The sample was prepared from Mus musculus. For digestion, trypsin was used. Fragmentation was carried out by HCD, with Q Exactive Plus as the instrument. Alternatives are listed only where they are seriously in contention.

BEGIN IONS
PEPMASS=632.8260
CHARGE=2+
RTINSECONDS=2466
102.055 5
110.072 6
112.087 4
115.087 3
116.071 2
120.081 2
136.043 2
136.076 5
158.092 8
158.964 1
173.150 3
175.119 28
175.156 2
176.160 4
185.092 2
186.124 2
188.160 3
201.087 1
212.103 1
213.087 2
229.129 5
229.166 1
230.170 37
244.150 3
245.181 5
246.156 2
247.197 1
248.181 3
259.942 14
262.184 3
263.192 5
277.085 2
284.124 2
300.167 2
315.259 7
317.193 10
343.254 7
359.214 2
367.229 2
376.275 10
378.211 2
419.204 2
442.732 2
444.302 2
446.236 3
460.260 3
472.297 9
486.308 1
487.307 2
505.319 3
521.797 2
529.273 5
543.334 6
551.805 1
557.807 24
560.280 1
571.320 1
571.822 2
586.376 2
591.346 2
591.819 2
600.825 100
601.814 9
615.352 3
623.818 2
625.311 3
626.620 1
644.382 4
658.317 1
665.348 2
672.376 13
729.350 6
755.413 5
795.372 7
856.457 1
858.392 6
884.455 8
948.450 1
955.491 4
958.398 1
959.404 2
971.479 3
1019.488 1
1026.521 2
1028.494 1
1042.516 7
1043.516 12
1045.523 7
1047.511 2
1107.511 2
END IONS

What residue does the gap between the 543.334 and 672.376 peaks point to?
The gap amounts to 129.042; the matching residue is glutamate (E) at residue mass 129.043.

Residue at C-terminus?
Arginine (R)

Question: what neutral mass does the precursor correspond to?
A neutral mass of 1263.637 Da follows from (m/z − 1.00728) × 2.

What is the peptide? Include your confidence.
1. (+229.16)-LEAEM(+15.99)EAAR (0.90)

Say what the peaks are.
prec-CH4SO^2+ at 600.825; cleaved tag at 230.170; y1 at 175.119; b4 at 672.376; y3 at 317.193; b2 at 472.297; b6-CH4SO at 884.455; y1-NH3 at 158.092; b1 at 343.254; a1 at 315.259; y8-CH4SO at 858.392; b3 at 543.334; y7-CH4SO at 729.350; Imm-E at 102.055; y2-NH3 at 229.129; b5-CH4SO at 755.413; y5-CH4SO at 529.273; b7-CH4SO at 955.491; a4 at 644.382; Imm-R-NH3 at 112.087; y4 at 446.236; a2 at 444.302; y3-NH3 at 300.167; prec-H2O^2+ at 623.818; y2 at 246.156; b7 at 1019.488; b6 at 948.450; y6-CH4SO at 658.317

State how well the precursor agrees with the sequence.
m/z calculated: 632.8239. Resulting error: +3.4 ppm.